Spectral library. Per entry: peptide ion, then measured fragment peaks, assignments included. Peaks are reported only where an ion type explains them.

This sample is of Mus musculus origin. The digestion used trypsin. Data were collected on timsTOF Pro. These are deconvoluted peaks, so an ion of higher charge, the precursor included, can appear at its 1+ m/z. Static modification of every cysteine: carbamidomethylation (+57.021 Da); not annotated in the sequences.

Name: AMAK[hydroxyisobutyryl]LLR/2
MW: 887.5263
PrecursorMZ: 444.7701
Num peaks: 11
203.087 1 b2
288.201 3 y2
401.287 7 y3
488.250 2 b4
573.339 2 a5
601.339 3 b5
615.419 25 y4
686.456 100 y5
714.423 2 b6
817.495 10 y6
888.534 19 precursor
Confidence in the match: 90%

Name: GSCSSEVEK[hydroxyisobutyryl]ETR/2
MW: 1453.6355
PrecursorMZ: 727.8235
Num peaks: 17
276.165 3 y2
392.122 3 b4
405.204 3 y3
608.194 1 b6
619.338 4 y4
689.246 2 b7-H2O
748.381 19 y5
829.440 2 y6-H2O
836.306 4 b8
847.453 9 y6
976.493 7 y7
1045.517 3 y8-H2O
1063.528 6 y8
1150.547 4 y9
1179.471 2 b10
1310.587 15 y10
1454.641 100 precursor
Confidence in the match: 90%

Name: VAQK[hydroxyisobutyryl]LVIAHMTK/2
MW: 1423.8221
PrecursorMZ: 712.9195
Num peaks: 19
456.281 2 int QK[hydroxyisobutyryl]L
485.312 2 a4
513.307 1 b4
516.261 6 y4
540.377 2 int K[hydroxyisobutyryl]LVI
563.838 2 y9(2+)
587.295 7 y5
619.351 2 y10-NH3(2+)
626.384 2 b5
627.859 3 y10(2+)
799.451 7 y7
894.519 3 y8-H2O
909.577 2 b8
912.551 1 y8
1046.640 4 b9
1126.648 2 y9
1254.730 3 y10
1325.759 8 y11
1424.825 100 precursor
Confidence in the match: 90%

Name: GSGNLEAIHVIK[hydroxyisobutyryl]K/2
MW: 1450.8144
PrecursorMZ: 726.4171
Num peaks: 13
573.395 1 y4
710.457 5 y5
742.372 1 b8
823.542 3 y6
879.426 1 b9
894.580 4 y7
978.504 2 b10
1023.621 5 y8
1091.587 2 b11
1305.711 1 b12
1307.771 2 y11
1394.802 1 y12
1451.824 100 precursor
Confidence in the match: 90%